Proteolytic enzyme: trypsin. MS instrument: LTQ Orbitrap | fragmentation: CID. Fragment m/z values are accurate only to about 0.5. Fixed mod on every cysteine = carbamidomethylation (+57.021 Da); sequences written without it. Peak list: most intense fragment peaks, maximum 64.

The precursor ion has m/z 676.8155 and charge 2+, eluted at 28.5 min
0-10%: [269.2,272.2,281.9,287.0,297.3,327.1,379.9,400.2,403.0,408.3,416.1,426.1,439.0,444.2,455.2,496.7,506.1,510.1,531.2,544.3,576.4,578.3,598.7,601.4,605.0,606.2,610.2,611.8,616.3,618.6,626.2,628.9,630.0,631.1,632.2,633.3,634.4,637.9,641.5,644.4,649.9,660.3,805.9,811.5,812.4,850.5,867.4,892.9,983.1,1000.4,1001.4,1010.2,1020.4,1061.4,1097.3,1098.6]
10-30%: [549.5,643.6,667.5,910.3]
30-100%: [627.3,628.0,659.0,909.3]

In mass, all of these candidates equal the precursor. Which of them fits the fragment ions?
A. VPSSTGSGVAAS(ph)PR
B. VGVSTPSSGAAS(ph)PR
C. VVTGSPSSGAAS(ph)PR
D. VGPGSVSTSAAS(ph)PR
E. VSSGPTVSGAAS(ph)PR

B
In terms of matched b and y ions, the counts are 6 for A, 15 for B, 10 for C, 5 for D and 6 for E.

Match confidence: near certain, 98%
Fragment annotation:
272.2	y(2)
439.0	y(3)
510.1	y(4)
909.3	y(9)
1010.2	y(10)
1097.3	y(11)
549.5	y(11)++
444.2	b(5)
811.5	y(9)-H3PO4
578.3	y(13)-H3PO4++
426.1	b(5)-H2O
610.2	b(7)-H2O
416.1	a(5)
627.3	y(7)-H3PO4 or y(13)++
628.0	p-H3PO4++
667.5	p-H2O++
910.3	y(9) 13C